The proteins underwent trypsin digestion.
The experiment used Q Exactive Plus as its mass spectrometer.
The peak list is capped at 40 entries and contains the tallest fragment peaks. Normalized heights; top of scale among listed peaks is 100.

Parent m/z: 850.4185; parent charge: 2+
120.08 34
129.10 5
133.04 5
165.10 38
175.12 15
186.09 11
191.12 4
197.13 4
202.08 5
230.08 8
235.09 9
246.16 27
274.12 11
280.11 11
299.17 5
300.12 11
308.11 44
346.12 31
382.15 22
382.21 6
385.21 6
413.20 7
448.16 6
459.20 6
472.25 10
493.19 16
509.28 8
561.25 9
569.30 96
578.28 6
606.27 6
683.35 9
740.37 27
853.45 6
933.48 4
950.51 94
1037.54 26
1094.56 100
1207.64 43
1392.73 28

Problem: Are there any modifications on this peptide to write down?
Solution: Yes. Mods: carbamidomethylation on C2.

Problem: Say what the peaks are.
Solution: imm F (120.08); imm C(cam) (133.04); y1 (175.12); int. GQ (186.09); y2 (246.16); a2 (280.11); int. GQL (299.17); b2 (308.11); int. C[+57.0215]GQ (346.12); int. PLGN (382.21); int. C[+57.0215]GQL (459.20); y4 (472.25); b4 (493.19); y5 (569.30); a5 (578.28); b5 (606.27); y6 (683.35); y7 (740.37); y8 (853.45); y9-NH3 (933.48); y9 (950.51); y10 (1037.54); y11 (1094.56); y12 (1207.64); y14 (1392.73)

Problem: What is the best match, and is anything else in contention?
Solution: FC[+57.0215]GQLGSPLGNPPEAR
Probability: 0.99

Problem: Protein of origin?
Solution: Complement C1r subcomponent (C1R, A0A8I3PJQ7), residues 164 to 179; it is shared, with other genes numbering 2.

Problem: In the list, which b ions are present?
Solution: b2, b4 and b5.

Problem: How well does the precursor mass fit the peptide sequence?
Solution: Calculation gives m/z 850.4147, hence an error of +4.5 ppm.

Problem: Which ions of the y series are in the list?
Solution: y1, y2, y4, y5, y6, y7, y8, y9, y10, y11, y12 and y14.